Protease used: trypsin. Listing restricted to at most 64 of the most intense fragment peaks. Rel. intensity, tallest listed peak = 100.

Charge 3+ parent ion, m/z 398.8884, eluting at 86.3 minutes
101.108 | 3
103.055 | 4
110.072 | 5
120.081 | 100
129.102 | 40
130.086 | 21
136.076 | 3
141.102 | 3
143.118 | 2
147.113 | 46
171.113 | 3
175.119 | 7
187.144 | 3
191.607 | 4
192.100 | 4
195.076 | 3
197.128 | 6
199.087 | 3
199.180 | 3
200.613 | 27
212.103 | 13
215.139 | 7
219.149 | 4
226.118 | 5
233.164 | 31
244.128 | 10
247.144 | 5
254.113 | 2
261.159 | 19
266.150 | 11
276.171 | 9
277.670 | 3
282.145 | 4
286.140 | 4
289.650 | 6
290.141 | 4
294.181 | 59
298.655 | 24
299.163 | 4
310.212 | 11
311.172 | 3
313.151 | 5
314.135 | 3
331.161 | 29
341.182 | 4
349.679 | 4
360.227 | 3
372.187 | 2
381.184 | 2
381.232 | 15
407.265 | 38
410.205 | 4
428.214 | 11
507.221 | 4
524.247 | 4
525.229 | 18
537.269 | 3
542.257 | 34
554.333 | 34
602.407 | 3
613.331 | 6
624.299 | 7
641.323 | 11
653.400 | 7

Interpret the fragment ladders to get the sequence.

The 3+ precursor at m/z 398.8884 corresponds to a neutral mass of 1193.643 Da.

Here is the y series, read from the C-terminus and starting from water plus a proton (19.018):
y1 147.113: +128.095 = K
y2 294.181: +147.068 = F
y3 407.265: +113.084 = L/I
y4 554.333: +147.068 = F
y5 653.400: +99.067 = V
From the final y ion to the full peptide (MH+): 541.25 = a gap that this step does not resolve

From the N-terminus, the b series, with one proton (1.007) as its origin:
b2 244.128: +243.121 = a gap, perhaps D + K, or G + W, or R + S
b3 331.161: +87.033 = S
b4 428.214: +97.053 = P
b5 542.257: +114.043 = N
b6 641.323: +99.066 = V

Together the steps give (243.121 Da)SPNVFLFK, with each open stretch written as its mass. Read L as L or I.

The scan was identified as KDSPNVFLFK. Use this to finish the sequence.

- KD: calculated 243.122, observed 243.121
The peptide's calculated mass is 1193.644 Da.

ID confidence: 0.99
Assigned peaks: 101.108 a1, 120.081 imm. F, 129.102 y1-H2O, 130.086 y1-NH3, 147.113 y1, 212.103 internal PN, 219.149 internal VF-CO, 226.118 b2-H2O, 233.164 internal FL-CO, 244.128 b2, 247.144 internal VF, 261.159 internal FL, 276.171 y2-H2O, 277.670 y4++, 294.181 y2, 311.172 internal PNV, 313.151 b3-H2O, 314.135 b3-NH3, 331.161 b3, 360.227 internal VFL, 407.265 y3, 410.205 b4-H2O, 428.214 b4, 524.247 b5-H2O, 525.229 b5-NH3, 542.257 b5, 554.333 y4, 613.331 a6, 624.299 b6-NH3, 641.323 b6, 653.400 y5